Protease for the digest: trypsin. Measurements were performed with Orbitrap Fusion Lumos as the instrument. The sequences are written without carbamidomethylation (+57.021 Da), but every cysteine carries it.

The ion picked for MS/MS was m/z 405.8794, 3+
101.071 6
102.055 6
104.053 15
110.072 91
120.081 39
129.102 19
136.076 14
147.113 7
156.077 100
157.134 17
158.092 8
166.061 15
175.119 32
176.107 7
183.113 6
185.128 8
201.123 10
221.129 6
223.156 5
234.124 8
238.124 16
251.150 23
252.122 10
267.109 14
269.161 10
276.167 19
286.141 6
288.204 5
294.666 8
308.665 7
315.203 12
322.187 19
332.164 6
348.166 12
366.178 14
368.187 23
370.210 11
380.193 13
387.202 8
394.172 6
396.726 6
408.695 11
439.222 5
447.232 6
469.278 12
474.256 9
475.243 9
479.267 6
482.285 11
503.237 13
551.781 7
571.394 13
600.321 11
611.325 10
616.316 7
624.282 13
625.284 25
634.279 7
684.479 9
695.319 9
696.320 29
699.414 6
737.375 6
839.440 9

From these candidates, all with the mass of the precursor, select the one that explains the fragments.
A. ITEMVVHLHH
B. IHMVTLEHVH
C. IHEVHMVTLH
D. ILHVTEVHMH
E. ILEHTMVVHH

Answer: C

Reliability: near certain
Fragment ions:
immonium E	102.055
immonium M	104.053
immonium H	110.072
y1	156.077
a2	223.156
b2	251.150
y2	269.161
b5++	308.665
int MVT	332.164
int HEV-H2O	348.166
int HEV	366.178
y9+++	368.187
y3	370.210
b3	380.193
y4	469.278
b4	479.267
int HEVH	503.237
y9++	551.781
y5	600.321
b5	616.316
y6	737.375